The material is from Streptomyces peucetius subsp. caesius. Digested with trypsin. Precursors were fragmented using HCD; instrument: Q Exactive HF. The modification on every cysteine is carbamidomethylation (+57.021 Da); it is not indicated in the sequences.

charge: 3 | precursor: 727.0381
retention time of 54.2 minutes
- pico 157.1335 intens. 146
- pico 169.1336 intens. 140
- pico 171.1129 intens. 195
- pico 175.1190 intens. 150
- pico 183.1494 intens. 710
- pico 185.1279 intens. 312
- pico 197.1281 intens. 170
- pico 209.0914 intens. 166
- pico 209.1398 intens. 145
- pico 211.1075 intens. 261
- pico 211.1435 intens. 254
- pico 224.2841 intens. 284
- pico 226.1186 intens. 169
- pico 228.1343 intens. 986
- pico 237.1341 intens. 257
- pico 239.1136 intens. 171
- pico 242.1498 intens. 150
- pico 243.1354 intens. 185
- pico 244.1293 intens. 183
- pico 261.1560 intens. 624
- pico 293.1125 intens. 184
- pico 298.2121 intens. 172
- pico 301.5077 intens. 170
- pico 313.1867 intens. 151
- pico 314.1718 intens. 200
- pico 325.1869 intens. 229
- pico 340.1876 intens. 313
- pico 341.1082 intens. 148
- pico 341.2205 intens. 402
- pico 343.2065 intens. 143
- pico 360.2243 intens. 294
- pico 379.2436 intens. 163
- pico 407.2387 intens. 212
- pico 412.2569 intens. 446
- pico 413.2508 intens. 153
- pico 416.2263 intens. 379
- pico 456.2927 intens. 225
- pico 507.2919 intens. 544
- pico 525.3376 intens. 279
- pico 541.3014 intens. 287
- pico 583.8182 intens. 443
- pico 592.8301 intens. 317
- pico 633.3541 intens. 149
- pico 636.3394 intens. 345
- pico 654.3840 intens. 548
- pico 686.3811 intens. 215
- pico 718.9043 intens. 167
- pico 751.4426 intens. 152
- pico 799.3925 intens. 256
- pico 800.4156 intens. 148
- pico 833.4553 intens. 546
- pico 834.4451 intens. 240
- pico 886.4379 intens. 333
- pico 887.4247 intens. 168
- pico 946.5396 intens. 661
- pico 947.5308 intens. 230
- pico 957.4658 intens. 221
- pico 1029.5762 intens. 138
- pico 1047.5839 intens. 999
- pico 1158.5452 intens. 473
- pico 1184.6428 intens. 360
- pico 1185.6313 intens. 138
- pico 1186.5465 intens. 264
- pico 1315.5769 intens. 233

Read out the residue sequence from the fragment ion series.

The precursor m/z of 727.0381 at charge 3+ translates to a neutral mass of 2178.092 Da.

y ions in order from the C-terminus, measured from water plus a proton (19.018):
y2 261.1560: +242.1382 = a gap that fits E + L/I, or K + N (order open)
y3 360.2243: +99.0683 = V
y4 507.2919: +147.0676 = F
y5 636.3394: +129.0475 = E
y6 799.3925: +163.0531 = Y
y7 886.4379: +87.0454 = S
y8 957.4658: +71.0279 = A
y? 1186.5465: +229.0807 = a gap that fits D + N (order open)
y? 1315.5769: +129.0304 = E
Remaining mass between the last y ion and MH+: 863.52 = a gap (residues unknown)

b ladder, read from the N-terminal end, beginning with a proton (1.007):
b2 228.1343: +227.1270 = a gap that fits A + R, or L/I + N, or Q + V (order open)
b3 341.2205: +113.0862 = L/I
b4 412.2569: +71.0364 = A
b5 525.3376: +113.0807 = L/I
b6 654.3840: +129.0464 = E
b7 751.4426: +97.0586 = P

Given the precursor mass, the b ion at 751.4426 and the y ion at 1315.5769 break bonds that are 113.09 apart: L/I

From these steps alone: (227.1270 Da)LALEPLE(229.0807 Da)ASYEFV(242.1382 Da). Mass does not tell L from I, so L stands for either.

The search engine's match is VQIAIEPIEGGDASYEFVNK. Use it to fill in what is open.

VQ accounts for the 227.1270 gap (calc. 227.127).
GGD accounts for the 229.0807 gap (calc. 229.070).
NK accounts for the 242.1382 gap (calc. 242.138).
The whole peptide comes to 2178.084 Da, against 2178.092 measured.

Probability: 99%
Peak identities: {"211.1075": "b_2-17", "228.1343": "b_2", "244.1293": "y_2-17", "261.1560": "y_2", "298.2121": "IAI internal", "313.1867": "QIA internal", "314.1718": "AIE internal", "340.1876": "IEP internal", "341.2205": "b_3", "360.2243": "y_3", "412.2569": "b_4", "507.2919": "y_4", "525.3376": "b_5", "636.3394": "y_5", "654.3840": "b_6", "751.4426": "b_7", "799.3925": "y_6", "886.4379": "y_7", "957.4658": "y_8", "1186.5465": "y_11", "1315.5769": "y_12"}
Another precursor seems to contribute: GIVHTLFTEIAPR (2+), giving b_2 171.1129, y_1 175.1190, y_3 343.2065, b_4 407.2387, y_4 456.2927, y_6 686.3811, y_7 833.4553, y_8 946.5396, y_9 1047.5839, y_10 1184.6428